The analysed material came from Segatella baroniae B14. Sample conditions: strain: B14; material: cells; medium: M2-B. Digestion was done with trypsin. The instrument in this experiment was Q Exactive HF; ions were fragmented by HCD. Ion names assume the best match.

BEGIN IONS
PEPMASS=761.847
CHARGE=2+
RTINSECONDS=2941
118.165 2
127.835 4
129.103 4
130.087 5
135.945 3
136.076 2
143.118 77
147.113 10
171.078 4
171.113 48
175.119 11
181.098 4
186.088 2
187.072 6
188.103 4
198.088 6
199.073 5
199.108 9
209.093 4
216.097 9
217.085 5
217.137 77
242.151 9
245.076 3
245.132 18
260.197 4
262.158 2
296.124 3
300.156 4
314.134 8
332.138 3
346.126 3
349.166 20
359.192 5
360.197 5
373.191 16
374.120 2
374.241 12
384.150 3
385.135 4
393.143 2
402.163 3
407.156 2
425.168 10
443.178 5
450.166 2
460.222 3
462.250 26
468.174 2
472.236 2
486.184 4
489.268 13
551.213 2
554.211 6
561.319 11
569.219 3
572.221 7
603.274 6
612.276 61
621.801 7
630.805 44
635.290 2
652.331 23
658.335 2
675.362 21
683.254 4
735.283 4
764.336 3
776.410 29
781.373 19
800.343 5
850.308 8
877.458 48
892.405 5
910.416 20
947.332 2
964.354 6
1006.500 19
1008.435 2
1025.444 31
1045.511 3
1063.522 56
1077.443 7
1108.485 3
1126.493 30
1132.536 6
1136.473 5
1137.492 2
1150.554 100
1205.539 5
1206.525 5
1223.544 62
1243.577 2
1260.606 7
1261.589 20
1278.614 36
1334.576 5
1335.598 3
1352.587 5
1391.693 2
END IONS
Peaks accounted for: {"147.113": "y1+", "260.197": "y2+", "374.241": "y3+", "489.268": "y4+", "652.331": "y5+", "781.373": "y6+", "910.416": "y7+", "1025.444": "y8+", "1126.493": "y9+", "1223.544": "y10+", "612.276": "y10++", "1352.587": "y11+", "171.113": "b2+", "300.156": "b3+", "129.103": "y1-H2O+", "130.087": "y1-NH3+", "472.236": "y4-NH3+", "892.405": "y7-H2O+", "1108.485": "y9-H2O+", "1205.539": "y10-H2O+", "1206.525": "y10-NH3+", "603.274": "y10-H2O++", "1334.576": "y11-H2O+", "143.118": "a2+", "296.124": "internal PTD-H2O", "314.134": "internal PTD", "346.126": "internal TDE", "374.120": "internal DEE", "393.143": "internal YDN", "443.178": "internal EPTD", "572.221": "internal PTDEE", "735.283": "internal PTDEEY", "136.076": "Y immonium"}
Shortlist: {"GIEPTDEEYDNIK": "99%"}
Mods: none
Calculated monoisotopic mass: 1521.6835 Da
Backbone bonds with an ion: 11 of 12
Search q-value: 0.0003
Source protein: YARHG domain-containing protein (PBR_0857, D8E0N2)
Observed mass: 1521.679 Da
Order not shown by the fragments: G1-I2